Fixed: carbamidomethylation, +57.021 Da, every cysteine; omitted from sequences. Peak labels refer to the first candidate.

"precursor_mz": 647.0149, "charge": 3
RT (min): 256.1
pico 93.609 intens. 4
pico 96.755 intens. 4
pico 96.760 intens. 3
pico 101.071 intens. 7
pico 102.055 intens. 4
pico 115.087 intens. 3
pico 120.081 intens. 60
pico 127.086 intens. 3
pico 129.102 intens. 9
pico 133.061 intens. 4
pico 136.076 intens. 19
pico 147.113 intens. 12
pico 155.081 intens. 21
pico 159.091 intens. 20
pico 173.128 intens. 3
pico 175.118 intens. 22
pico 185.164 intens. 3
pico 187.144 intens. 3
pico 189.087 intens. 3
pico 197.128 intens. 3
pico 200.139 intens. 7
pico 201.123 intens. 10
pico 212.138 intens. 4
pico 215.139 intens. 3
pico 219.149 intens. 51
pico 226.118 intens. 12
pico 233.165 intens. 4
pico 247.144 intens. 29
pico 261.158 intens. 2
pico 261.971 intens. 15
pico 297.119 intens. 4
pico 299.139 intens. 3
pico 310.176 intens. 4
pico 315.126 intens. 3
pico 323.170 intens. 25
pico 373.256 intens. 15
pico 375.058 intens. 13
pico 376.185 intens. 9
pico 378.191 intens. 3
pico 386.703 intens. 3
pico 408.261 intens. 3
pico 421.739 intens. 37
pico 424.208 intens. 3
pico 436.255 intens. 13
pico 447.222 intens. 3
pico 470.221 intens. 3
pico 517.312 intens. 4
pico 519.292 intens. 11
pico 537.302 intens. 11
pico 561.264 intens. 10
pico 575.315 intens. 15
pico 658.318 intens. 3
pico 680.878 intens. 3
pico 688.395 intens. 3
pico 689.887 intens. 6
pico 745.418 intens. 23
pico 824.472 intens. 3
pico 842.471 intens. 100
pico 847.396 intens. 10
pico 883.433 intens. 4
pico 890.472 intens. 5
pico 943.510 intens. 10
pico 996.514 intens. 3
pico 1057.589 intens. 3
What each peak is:
175.118: y_1 +R
373.256: y_3 +VV
575.315: y_5 +SD
688.395: y_6 +L
745.418: y_7 +G
842.471: y_8 +P
421.739: y_8^2+
943.510: y_9 +T
689.887: y_13^2+
247.144: b_2 +FV
376.185: b_3 +E
447.222: b_4 +A
561.264: b_5 +N
658.318: b_6 +P
883.433: b_8 +PQ
996.514: b_9 +L
680.878: y_13-H2O^2+
219.149: a_2
127.086: internal PG-CO
155.081: internal PG
173.128: internal LS-CO
187.144: internal LT-CO
197.128: internal LT-H2O
201.123: internal LS
215.139: internal LT
226.118: internal PQ
323.170: internal PPQ
436.255: internal PPQL
470.221: internal PGLSD
537.302: internal PPQLT
101.071: Q immonium
102.055: E immonium
120.081: F immonium
Putative IDs:
  FVEANPPQLTPGLSDVVR [99%]
PTMs: none | Formula: C87H139N23O27 | Theoretical neutral mass: 1938.0211 Da | Precursor error: +0.9 ppm | Share of listed intensity explained: 73% | Backbone bonds with an ion: 13 of 17 | From protein: Phosphoserine phosphatase (TRIADDRAFT_49601, B3RK08) | Protein positions: 79-96 | Neutral mass: 1938.023 Da | Residues whose order the peaks leave open: F1-V2, P7-Q8, S14-D15

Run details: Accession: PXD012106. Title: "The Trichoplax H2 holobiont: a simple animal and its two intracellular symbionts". Sampled organism(s): Trichoplax sp. H2. Experimental condition: material: whole animals. Enzymatic digestion was performed using trypsin. These are HCD spectra acquired on Q Exactive.